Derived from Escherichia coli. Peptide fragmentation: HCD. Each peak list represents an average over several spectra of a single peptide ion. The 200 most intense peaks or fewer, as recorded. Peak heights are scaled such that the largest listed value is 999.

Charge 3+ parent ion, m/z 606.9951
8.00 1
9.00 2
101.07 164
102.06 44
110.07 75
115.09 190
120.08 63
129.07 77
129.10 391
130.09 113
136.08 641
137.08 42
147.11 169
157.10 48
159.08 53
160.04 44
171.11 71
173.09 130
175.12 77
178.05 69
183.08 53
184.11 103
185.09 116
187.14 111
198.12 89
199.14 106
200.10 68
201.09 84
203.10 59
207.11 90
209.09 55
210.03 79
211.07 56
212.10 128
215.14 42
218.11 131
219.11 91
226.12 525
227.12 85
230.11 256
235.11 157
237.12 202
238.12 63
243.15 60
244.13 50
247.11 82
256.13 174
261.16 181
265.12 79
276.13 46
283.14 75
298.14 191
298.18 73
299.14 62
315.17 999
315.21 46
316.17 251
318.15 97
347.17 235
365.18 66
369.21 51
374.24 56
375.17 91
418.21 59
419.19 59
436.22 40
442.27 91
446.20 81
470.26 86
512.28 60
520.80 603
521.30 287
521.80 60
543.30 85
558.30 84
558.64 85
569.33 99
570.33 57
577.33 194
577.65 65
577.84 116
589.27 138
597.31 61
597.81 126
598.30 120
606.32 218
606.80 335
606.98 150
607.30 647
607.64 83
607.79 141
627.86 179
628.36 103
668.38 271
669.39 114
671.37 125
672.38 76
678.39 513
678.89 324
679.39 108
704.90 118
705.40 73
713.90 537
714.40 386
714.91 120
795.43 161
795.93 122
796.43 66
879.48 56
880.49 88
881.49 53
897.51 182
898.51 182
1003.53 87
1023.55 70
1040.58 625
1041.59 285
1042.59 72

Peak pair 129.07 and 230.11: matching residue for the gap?
A difference of 101.04 is observed; it matches threonine (T), residue mass 101.05.

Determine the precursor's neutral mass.
Neutral mass = 3 × (m/z − 1.00728) = 1817.963 Da.

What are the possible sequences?
AGTYATTLPAGREGVINK
Match confidence: 99%
Lower-ranked matches: none in contention

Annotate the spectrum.
101.07: a(2)
102.06: imm E
129.07: b(2)
129.10: y(1)-H2O
130.09: y(1)-NH3
136.08: imm Y
137.08: imm Y isotope
147.11: y(1)
212.10: b(3)-H2O
226.12: PAG internal
227.12: PAG internal isotope
230.11: b(3)
243.15: y(2)-H2O
244.13: y(2)-NH3
261.16: y(2)
374.24: y(3)
375.17: b(4)-H2O
446.20: b(5)-H2O
512.28: y(10)-NH3++
520.80: y(10)++
521.30: y(10)++ isotope
521.80: y(10)++ 2nd isotope
627.86: y(12)++
628.36: y(12)++ isotope
678.39: y(13)++
678.89: y(13)++ isotope
679.39: y(13)++ 2nd isotope
704.90: y(14)-H2O++
705.40: y(14)-H2O++ isotope
713.90: y(14)++
714.40: y(14)++ isotope
714.91: y(14)++ 2nd isotope
795.43: y(15)++
795.93: y(15)++ isotope
796.43: y(15)++ 2nd isotope
1023.55: y(10)-NH3
1040.58: y(10)
1041.59: y(10) isotope
1042.59: y(10) 2nd isotope

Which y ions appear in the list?
y1, y2, y3, y10, y12, y13, y14 and y15.

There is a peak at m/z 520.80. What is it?
m/z 520.80 is labelled y(10)++, which refers to the last 10 residues (PAGREGVINK), charge 2+.